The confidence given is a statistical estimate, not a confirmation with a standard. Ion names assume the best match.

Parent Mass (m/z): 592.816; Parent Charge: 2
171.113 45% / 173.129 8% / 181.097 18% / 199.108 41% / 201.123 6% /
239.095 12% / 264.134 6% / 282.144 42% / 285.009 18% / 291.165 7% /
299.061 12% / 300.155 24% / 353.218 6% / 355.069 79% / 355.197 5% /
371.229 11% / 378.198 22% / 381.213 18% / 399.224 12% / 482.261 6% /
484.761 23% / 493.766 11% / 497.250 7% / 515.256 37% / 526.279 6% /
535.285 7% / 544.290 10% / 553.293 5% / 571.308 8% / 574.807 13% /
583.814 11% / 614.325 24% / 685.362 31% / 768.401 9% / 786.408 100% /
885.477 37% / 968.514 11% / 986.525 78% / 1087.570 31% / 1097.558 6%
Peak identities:
171.113  a2
173.129  int. TV-28
181.097  b2-18
199.108  b2
201.123  int. TV
282.144  b3-18
291.165  y3
300.155  b3
371.229  a4
378.198  y4
381.213  b4-18
399.224  b4
482.261  b5-18
484.761  y10-18^2+
493.766  y10^2+
497.250  y5-18
515.256  y5
535.285  y11-18^2+
544.290  y11^2+
553.293  b6-18
571.308  b6
583.814  parent-18^2+
614.325  y6
685.362  y7
768.401  y8-18
786.408  y8
885.477  y9
968.514  y10-18
986.525  y10
1087.570  y11
Candidates, best first:
- PTTVTAVHSGSK	99%
Chemical formula: C50H85N15O18
Theoretical neutral mass: 1183.6197 Da
Explained intensity: 81%
Backbone bonds with an ion: 9 of 11
Protein match: Calcium/calmodulin-dependent protein kinase type 1D (CAMK1D, Q8IU85)
Protein positions: 374-385
Residues whose order the peaks leave open: G10-K12

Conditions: Organism: Homo sapiens. The sample was digested using trypsin. Fragmentation mode: HCD.